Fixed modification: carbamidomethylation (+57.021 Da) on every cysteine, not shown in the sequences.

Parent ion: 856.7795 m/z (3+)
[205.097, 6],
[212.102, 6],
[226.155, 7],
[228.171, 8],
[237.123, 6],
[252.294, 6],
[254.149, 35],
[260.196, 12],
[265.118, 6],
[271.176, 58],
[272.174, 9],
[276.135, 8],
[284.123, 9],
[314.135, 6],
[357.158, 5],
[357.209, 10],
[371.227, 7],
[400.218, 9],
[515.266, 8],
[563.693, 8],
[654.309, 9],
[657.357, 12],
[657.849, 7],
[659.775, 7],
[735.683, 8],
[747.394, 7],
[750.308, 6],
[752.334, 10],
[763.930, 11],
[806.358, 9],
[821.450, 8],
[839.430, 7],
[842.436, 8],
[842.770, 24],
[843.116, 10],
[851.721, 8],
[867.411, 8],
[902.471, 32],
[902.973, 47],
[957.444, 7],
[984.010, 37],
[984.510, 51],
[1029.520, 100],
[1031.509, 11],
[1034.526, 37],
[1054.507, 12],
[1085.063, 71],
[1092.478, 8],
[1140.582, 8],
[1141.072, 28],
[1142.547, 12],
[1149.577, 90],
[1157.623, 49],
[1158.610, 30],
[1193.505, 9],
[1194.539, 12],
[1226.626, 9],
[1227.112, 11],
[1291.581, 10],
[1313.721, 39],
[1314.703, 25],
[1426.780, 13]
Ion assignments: 260.196 [y2]; 747.394 [y6]; 1029.520 [y9]; 515.266 [y9++]; 1157.623 [y10]; 1313.721 [y12]; 657.357 [y12++]; 1426.780 [y13]; 902.471 [y16++]; 984.010 [y17++]; 1034.526 [y18++]; 1085.063 [y19++]; 1149.577 [y20++]; 271.176 [b2]; 400.218 [b3]; 1142.547 [b9]; 371.227 [y3-H2O]; 1140.582 [y10-NH3]; 1141.072 [y20-NH3++]; 254.149 [b2-NH3]; 902.973 [b16-NH3++]; 212.102 [internal-PN]; 226.155 [internal-KP]; 228.171 [internal-VK]; 237.123 [internal-TY-CO]; 265.118 [internal-TY]; 984.510 [y17++ 13C]
Matches: {"[Carbamyl]-VKETTYYDVLGVKPNATQEELK": "98%"}
PTMs: carbamylation on the N-terminus
Precursor mass error: +1.9 ppm
Protein match: DnaJ homolog subfamily A member 1 (DNAJA1, P31689)
Protein positions: 2-23
Neutral mass: 2567.317 Da

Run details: The sample was prepared from Homo sapiens. The sample: strain: LoVo. Digestion protease: trypsin. Which fragmentation method? HCD.